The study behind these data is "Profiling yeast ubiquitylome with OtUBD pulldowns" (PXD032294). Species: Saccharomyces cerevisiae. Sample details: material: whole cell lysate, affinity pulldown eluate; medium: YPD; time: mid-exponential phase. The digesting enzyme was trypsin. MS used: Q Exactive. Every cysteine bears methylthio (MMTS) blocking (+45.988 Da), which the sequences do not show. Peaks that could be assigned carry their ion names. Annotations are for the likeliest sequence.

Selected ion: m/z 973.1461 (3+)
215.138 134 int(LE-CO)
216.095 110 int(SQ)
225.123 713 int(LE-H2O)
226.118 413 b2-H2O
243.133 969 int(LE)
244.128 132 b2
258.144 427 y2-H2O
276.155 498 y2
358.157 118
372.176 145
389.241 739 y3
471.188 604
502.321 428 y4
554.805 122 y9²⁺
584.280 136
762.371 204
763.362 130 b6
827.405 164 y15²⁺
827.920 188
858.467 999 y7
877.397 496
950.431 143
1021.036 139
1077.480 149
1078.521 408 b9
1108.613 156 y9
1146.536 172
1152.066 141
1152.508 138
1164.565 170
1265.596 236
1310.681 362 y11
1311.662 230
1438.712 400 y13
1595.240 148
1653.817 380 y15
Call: (+43.01)-SLEDKFDSLSVSQGASDHINNQLLEK [40%]
Measured neutral mass: 2916.416 Da